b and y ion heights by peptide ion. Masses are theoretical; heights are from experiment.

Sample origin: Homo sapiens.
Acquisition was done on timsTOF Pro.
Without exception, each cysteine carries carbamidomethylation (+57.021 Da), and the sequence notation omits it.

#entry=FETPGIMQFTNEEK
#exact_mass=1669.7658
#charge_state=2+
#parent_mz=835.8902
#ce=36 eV
| m/z | intensidad % | asignación |
| ---: | ---: | ---: |
| 277.12 | 41 | b2 |
| 378.17 | 90 | b3 |
| 519.24 | 44 | y4 |
| 532.24 | 57 | b5 |
| 620.29 | 55 | y5 |
| 645.32 | 100 | b6 |
| 767.36 | 69 | y6 |
| 776.36 | 62 | b7 |
| 895.42 | 44 | y7 |
| 904.42 | 20 | b8 |
| 1026.46 | 48 | y8 |
| 1051.49 | 46 | b9 |
| 1293.61 | 50 | y11 |
| 1395.62 | 30 | b12 |
$$$$

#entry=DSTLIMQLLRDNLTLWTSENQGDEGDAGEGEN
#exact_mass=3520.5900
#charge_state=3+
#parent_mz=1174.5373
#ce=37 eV
| m/z | intensidad % | asignación |
| ---: | ---: | ---: |
| 304.11 | 70 | b3 |
| 319.12 | 79 | y3 |
| 505.19 | 43 | y5 |
| 530.28 | 63 | b5 |
| 576.23 | 19 | y6 |
| 643.84 | 100 | b11(2+) |
| 700.86 | 86 | b12(2+) |
| 748.27 | 60 | y8 |
| 757.41 | 78 | b13(2+) |
| 807.93 | 50 | b14(2+) |
| 864.47 | 78 | b15(2+) |
| 877.32 | 33 | y9 |
| 957.51 | 64 | b16(2+) |
| 1008.04 | 29 | b17(2+) |
| 1015.55 | 38 | b9 |
| 1049.37 | 23 | y11 |
| 1116.07 | 43 | b19(2+) |
| 1177.42 | 7 | y12 |
| 1291.47 | 38 | y13 |
| 1507.54 | 29 | y15 |
| 1608.59 | 15 | y16 |
$$$$

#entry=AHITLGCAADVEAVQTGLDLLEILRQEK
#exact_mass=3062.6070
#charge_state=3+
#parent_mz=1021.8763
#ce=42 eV
| m/z | intensidad % | asignación |
| ---: | ---: | ---: |
| 209.10 | 80 | b2 |
| 322.19 | 72 | b3 |
| 423.24 | 25 | b4 |
| 536.32 | 74 | b5 |
| 560.32 | 52 | y4 |
| 571.35 | 96 | y9(2+) |
| 673.40 | 63 | y5 |
| 824.41 | 54 | b8 |
| 961.97 | 100 | b19(2+) |
| 1109.54 | 35 | b11 |
| 1309.62 | 16 | b13 |
| 1369.80 | 50 | y11 |
| 1527.87 | 9 | y13 |
| 1655.93 | 42 | y14 |
$$$$

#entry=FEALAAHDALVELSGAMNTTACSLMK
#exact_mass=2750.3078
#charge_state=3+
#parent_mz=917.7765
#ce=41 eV
| m/z | intensidad % | asignación |
| ---: | ---: | ---: |
| 277.12 | 23 | b2 |
| 278.15 | 47 | y2 |
| 348.16 | 32 | b3 |
| 405.70 | 100 | y7(2+) |
| 456.22 | 77 | y8(2+) |
| 461.24 | 71 | b4 |
| 463.72 | 69 | b9(2+) |
| 478.27 | 92 | y4 |
| 513.24 | 51 | y9(2+) |
| 520.26 | 44 | b10(2+) |
| 532.28 | 41 | b5 |
| 569.80 | 75 | b11(2+) |
| 634.32 | 52 | b12(2+) |
| 638.30 | 30 | y5 |
| 686.31 | 43 | y13(2+) |
| 690.86 | 44 | b13(2+) |
| 709.34 | 43 | y6 |
| 742.85 | 59 | y14(2+) |
| 762.89 | 25 | b15(2+) |
| 798.41 | 60 | b16(2+) |
| 807.37 | 30 | y15(2+) |
| 810.38 | 67 | y7 |
| 855.40 | 28 | b8 |
| 911.43 | 58 | y8 |
| 913.45 | 28 | y17(2+) |
| 926.44 | 26 | b9 |
| 971.47 | 36 | b19(2+) |
| 1025.48 | 45 | y9 |
| 1039.52 | 46 | b10 |
| 1137.53 | 28 | b22(2+) |
| 1138.59 | 41 | b11 |
| 1156.52 | 31 | y10 |
| 1227.55 | 34 | y11 |
| 1267.63 | 20 | b12 |
| 1284.57 | 19 | y12 |
| 1371.61 | 19 | y13 |
| 1380.72 | 35 | b13 |
| 1467.75 | 24 | b14 |
| 1524.77 | 27 | b15 |
$$$$

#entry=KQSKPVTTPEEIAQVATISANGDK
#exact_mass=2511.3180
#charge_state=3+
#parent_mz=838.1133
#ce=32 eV
| m/z | intensidad % | asignación |
| ---: | ---: | ---: |
| 344.19 | 75 | b3 |
| 472.29 | 25 | b4 |
| 548.80 | 65 | b10(2+) |
| 552.29 | 80 | y11(2+) |
| 591.27 | 55 | y6 |
| 613.32 | 23 | b11(2+) |
| 669.87 | 52 | b12(2+) |
| 704.36 | 25 | y7 |
| 705.39 | 44 | b13(2+) |
| 769.41 | 81 | b14(2+) |
| 769.46 | 18 | b7 |
| 805.41 | 40 | y8 |
| 818.95 | 31 | b15(2+) |
| 821.92 | 81 | y16(2+) |
| 854.47 | 62 | b16(2+) |
| 870.50 | 61 | b8 |
| 876.44 | 68 | y9 |
| 904.99 | 100 | b17(2+) |
| 961.53 | 66 | b18(2+) |
| 975.51 | 33 | y10 |
| 1021.03 | 42 | y20(2+) |
| 1103.57 | 31 | y11 |
| 1174.61 | 24 | y12 |
| 1225.64 | 38 | b11 |
| 1338.73 | 28 | b12 |
$$$$

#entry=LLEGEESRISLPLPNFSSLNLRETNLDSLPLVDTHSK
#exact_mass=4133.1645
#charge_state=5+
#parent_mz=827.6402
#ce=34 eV
| m/z | intensidad % | asignación |
| ---: | ---: | ---: |
| 371.20 | 28 | y3 |
| 448.75 | 100 | y8(2+) |
| 472.25 | 38 | y4 |
| 505.29 | 33 | y9(2+) |
| 542.28 | 55 | b5 |
| 548.80 | 60 | y10(2+) |
| 557.79 | 39 | b10(2+) |
| 587.28 | 31 | y5 |
| 606.32 | 62 | y11(2+) |
| 614.33 | 91 | b11(2+) |
| 662.86 | 83 | y12(2+) |
| 686.35 | 76 | y6 |
| 719.40 | 39 | b13(2+) |
| 719.88 | 27 | y13(2+) |
| 799.43 | 15 | y7 |
| 824.95 | 42 | b15(2+) |
| 896.48 | 20 | y8 |
| 898.48 | 18 | b16(2+) |
| 914.46 | 22 | b8 |
| 1009.57 | 28 | y9 |
| 1096.60 | 22 | y10 |
| 1114.57 | 21 | b10 |
| 1126.60 | 25 | y20(2+) |
| 1211.63 | 27 | y11 |
| 1227.66 | 18 | b11 |
| 1233.67 | 28 | b22(2+) |
| 1348.72 | 24 | b24(2+) |
| 1438.75 | 14 | y13 |
$$$$

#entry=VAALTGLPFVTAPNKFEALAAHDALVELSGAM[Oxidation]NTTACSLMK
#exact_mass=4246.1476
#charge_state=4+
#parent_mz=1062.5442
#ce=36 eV
| m/z | intensidad % | asignación |
| ---: | ---: | ---: |
| 242.15 | 85 | b3 |
| 278.15 | 60 | y2 |
| 626.39 | 67 | b7 |
| 694.30 | 85 | y13(2+) |
| 750.85 | 100 | y14(2+) |
| 911.43 | 25 | y8 |
| 1025.48 | 65 | y9 |
| 1083.01 | 48 | y20(2+) |
| 1110.61 | 47 | b22(2+) |
$$$$

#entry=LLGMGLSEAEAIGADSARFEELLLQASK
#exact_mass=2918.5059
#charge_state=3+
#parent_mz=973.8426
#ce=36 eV
| m/z | intensidad % | asignación |
| ---: | ---: | ---: |
| 284.20 | 89 | b3 |
| 472.26 | 53 | b5 |
| 546.32 | 100 | y5 |
| 585.34 | 68 | b6 |
| 801.42 | 61 | b8 |
| 803.93 | 79 | y14(2+) |
| 867.95 | 94 | y16(2+) |
| 924.50 | 40 | y17(2+) |
| 945.47 | 67 | b19(2+) |
| 1060.06 | 8 | y20(2+) |
| 1253.15 | 19 | y24(2+) |
$$$$

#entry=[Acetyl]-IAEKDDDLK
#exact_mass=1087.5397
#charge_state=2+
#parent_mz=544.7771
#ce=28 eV
| m/z | intensidad % | asignación |
| ---: | ---: | ---: |
| 260.20 | 67 | y2 |
| 375.22 | 100 | y3 |
| 490.25 | 46 | y4 |
| 599.30 | 46 | b5 |
| 714.33 | 55 | b6 |
| 829.36 | 55 | b7 |
| 862.42 | 43 | y7 |
| 942.44 | 46 | b8 |
$$$$

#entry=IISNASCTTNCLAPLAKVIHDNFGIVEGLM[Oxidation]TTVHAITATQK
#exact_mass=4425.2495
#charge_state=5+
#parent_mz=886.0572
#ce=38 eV
| m/z | intensidad % | asignación |
| ---: | ---: | ---: |
| 376.22 | 95 | y3 |
| 435.25 | 100 | y8(2+) |
| 484.78 | 75 | y9(2+) |
| 586.32 | 44 | b6 |
| 746.35 | 48 | b7 |
| 808.92 | 44 | y15(2+) |
| 858.45 | 80 | y16(2+) |
| 869.48 | 47 | y8 |
| 1069.60 | 43 | y10 |
| 1222.52 | 39 | b11 |
$$$$

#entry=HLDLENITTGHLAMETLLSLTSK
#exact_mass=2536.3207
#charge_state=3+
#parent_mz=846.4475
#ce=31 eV
| m/z | intensidad % | asignación |
| ---: | ---: | ---: |
| 479.26 | 100 | b4 |
| 616.31 | 86 | b11(2+) |
| 648.39 | 68 | y6 |
| 672.85 | 93 | b12(2+) |
| 862.52 | 17 | y8 |
| 1045.53 | 45 | b19(2+) |
$$$$

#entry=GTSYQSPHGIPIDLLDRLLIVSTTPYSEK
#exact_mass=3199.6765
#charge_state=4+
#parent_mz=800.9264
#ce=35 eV
| m/z | intensidad % | asignación |
| ---: | ---: | ---: |
| 363.19 | 67 | y3 |
| 413.20 | 100 | y7(2+) |
| 506.25 | 61 | y9(2+) |
| 562.80 | 78 | y10(2+) |
| 623.30 | 74 | y5 |
| 724.35 | 68 | y6 |
| 733.87 | 79 | b14(2+) |
| 825.40 | 65 | y7 |
| 912.43 | 81 | y8 |
| 915.40 | 36 | b9 |
| 924.53 | 61 | y16(2+) |
| 982.04 | 100 | y17(2+) |
| 982.52 | 90 | b18(2+) |
| 1011.50 | 27 | y9 |
| 1028.48 | 34 | b10 |
| 1039.06 | 7 | b19(2+) |
| 1087.11 | 46 | y19(2+) |
| 1095.60 | 41 | b20(2+) |
| 1145.13 | 42 | b21(2+) |
$$$$

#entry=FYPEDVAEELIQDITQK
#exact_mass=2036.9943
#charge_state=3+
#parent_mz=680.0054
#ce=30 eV
| m/z | intensidad % | asignación |
| ---: | ---: | ---: |
| 275.17 | 16 | y2 |
| 302.67 | 71 | y5(2+) |
| 311.14 | 74 | b2 |
| 376.22 | 51 | y3 |
| 423.24 | 60 | y7(2+) |
| 489.30 | 41 | y4 |
| 537.23 | 76 | b4 |
| 604.33 | 70 | y5 |
| 608.82 | 97 | y10(2+) |
| 644.34 | 46 | y11(2+) |
| 652.26 | 8 | b5 |
| 732.39 | 100 | y6 |
| 751.33 | 15 | b6 |
| 845.47 | 69 | y7 |
| 864.44 | 77 | y15(2+) |
| 958.56 | 52 | y8 |
| 1080.45 | 67 | b9 |
| 1087.60 | 50 | y9 |
| 1193.54 | 56 | b10 |
| 1287.68 | 64 | y11 |
$$$$